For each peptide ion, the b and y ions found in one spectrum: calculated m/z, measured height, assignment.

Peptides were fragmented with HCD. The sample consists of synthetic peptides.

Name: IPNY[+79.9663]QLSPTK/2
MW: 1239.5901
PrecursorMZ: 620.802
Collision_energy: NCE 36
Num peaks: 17
147.113 16 y1
211.144 3 b2
248.160 12 y2
325.187 1 b3
345.213 41 y3
432.245 22 y4
515.734 1 y8++
545.329 6 y5
564.260 100 y9++
568.217 2 b4
673.388 5 y6
696.275 16 b5
809.359 2 b6
896.391 2 b7
916.418 13 y7
1030.460 27 y8
1127.513 10 y9

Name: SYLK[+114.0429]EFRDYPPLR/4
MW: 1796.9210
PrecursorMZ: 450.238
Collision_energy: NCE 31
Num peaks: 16
175.119 25 y1
241.658 11 y4++
251.103 33 b2
288.203 16 y2
364.187 5 b3
385.256 100 y3
478.921 3 y10+++
482.309 21 y4
516.616 13 y11+++
519.772 23 b7++
532.288 18 y8++
577.285 6 b8++
596.809 35 y9++
717.878 25 y10++
1038.537 5 b7
1153.564 4 b8

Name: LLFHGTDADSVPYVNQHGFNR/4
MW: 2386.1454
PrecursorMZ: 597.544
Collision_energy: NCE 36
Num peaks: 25
175.119 29 y1
227.175 10 b2
315.659 9 y5++
411.204 19 y10+++
436.230 9 y3
436.710 18 y7++
486.244 42 y8++
493.252 61 y4
511.303 11 b4
529.251 3 b10++
567.776 36 y9++
607.283 3 y16+++
616.302 100 y10++
630.311 63 y5
669.372 5 b6
758.369 25 y6
784.399 25 b7
855.436 20 b8
872.412 71 y7
970.463 24 b9
971.481 55 y8
1057.495 31 b10
1134.544 19 y9
1156.563 3 b11
1231.597 4 y10

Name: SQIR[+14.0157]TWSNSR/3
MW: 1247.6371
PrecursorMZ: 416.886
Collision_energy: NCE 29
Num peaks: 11
175.119 4 y1
216.098 13 b2
262.151 3 y2
376.194 9 y3
460.738 15 y7++
463.226 26 y4
517.281 100 y8++
581.310 13 y9++
600.346 2 b5
649.305 5 y5
750.353 7 y6

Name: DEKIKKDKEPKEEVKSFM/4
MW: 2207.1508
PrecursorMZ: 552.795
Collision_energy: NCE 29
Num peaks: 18
150.058 67 y1
245.077 22 b2
371.727 22 b6++
429.240 11 b7++
447.258 33 b11+++
490.272 33 b12+++
532.276 22 y13+++
533.286 22 b13+++
547.781 100 y9++
557.809 78 b9++
609.007 11 b15+++
612.669 22 y15+++
638.018 11 b16+++
655.368 44 y16+++
670.383 22 b11++
676.350 11 y11++
687.041 33 b17+++
733.863 11 y12++

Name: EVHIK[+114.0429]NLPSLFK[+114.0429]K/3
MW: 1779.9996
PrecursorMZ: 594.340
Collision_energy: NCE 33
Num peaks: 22
147.113 4 y1
229.118 3 b2
361.203 2 b5++
366.177 23 b3
389.251 22 y2
417.248 49 y6++
418.225 2 b6++
473.790 2 y7++
474.767 8 b7++
479.261 11 b4
523.293 2 b8++
536.319 25 y3
566.809 1 b9++
649.403 20 y4
708.422 2 y10++
721.399 10 b5
736.435 39 y5
776.952 5 y11++
833.488 100 y6
835.442 16 b6
948.526 19 b7
1060.615 2 y8

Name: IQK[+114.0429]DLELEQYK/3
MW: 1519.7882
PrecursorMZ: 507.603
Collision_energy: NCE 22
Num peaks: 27
147.113 5 y1
242.150 18 b2
284.142 2 y4++
300.161 3 b4++
310.176 8 y2
340.684 25 y5++
356.703 14 b5++
405.206 4 y6++
421.224 40 b6++
438.235 12 y3
461.748 5 y7++
477.766 12 b7++
484.288 3 b3
542.288 3 b8++
567.277 56 y4
599.315 12 b4
606.317 2 b9++
640.330 58 y9++
680.361 100 y5
687.849 2 b10++
704.359 31 y10++
712.399 12 b5
809.404 31 y6
841.441 28 b6
922.488 4 y7
954.525 2 b7
1037.515 3 y8

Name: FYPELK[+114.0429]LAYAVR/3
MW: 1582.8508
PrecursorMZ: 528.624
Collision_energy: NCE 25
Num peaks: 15
175.119 2 y1
254.648 1 y4++
274.187 1 y2
311.139 11 b2
345.224 5 y3
467.777 2 y7++
508.288 14 y4
524.319 3 y8++
579.325 11 y5
637.367 100 y10++
650.318 1 b5
692.409 6 y6
718.898 2 y11++
934.547 1 y7
1047.631 2 y8

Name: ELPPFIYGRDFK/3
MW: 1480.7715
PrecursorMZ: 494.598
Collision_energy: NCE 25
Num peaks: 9
243.134 6 b2
294.181 11 y2
393.201 1 y6++
449.743 1 y7++
523.277 4 y8++
571.803 38 y9++
620.330 100 y10++
785.394 2 y6
898.478 2 y7

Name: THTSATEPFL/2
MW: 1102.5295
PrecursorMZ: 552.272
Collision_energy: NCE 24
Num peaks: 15
132.102 11 y1
239.114 3 b2
279.170 10 y2
340.162 2 b3
364.664 6 b7++
376.223 74 y3
413.190 40 b8++
427.194 1 b4
486.725 8 b9++
498.231 5 b5
505.266 3 y4
599.278 7 b6
728.321 100 b7
825.374 5 b8
972.442 21 b9

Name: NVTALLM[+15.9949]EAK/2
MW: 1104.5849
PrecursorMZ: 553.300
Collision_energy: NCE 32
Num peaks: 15
147.113 9 y1
214.119 37 b2
218.150 5 y2
315.166 8 b3
347.193 4 y3
360.702 3 y6++
386.203 3 b4
446.744 2 y8++
494.228 15 y4
499.287 2 b5
607.312 21 y5
720.396 24 y6
791.433 29 y7
892.481 100 y8
991.549 1 y9

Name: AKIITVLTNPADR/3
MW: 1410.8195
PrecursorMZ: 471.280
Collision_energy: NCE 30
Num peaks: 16
175.119 16 y1
200.139 11 b2
229.622 30 y4++
286.643 2 y5++
290.146 4 y2
313.223 6 b3
361.183 11 y3
426.307 7 b4
458.236 100 y4
527.355 7 b5
572.279 36 y5
626.424 31 b6
673.326 35 y6
739.508 9 b7
786.410 8 y7
840.555 4 b8

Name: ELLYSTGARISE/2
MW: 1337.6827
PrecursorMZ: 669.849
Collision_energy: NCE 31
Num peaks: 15
148.060 17 y1
235.092 9 y2
243.134 71 b2
348.177 2 y3
356.218 25 b3
492.243 3 y9++
504.278 5 y4
575.315 7 y5
632.336 32 y6
733.384 36 y7
820.416 100 y8
983.479 88 y9
991.521 3 b9
1096.563 27 y10
1104.605 3 b10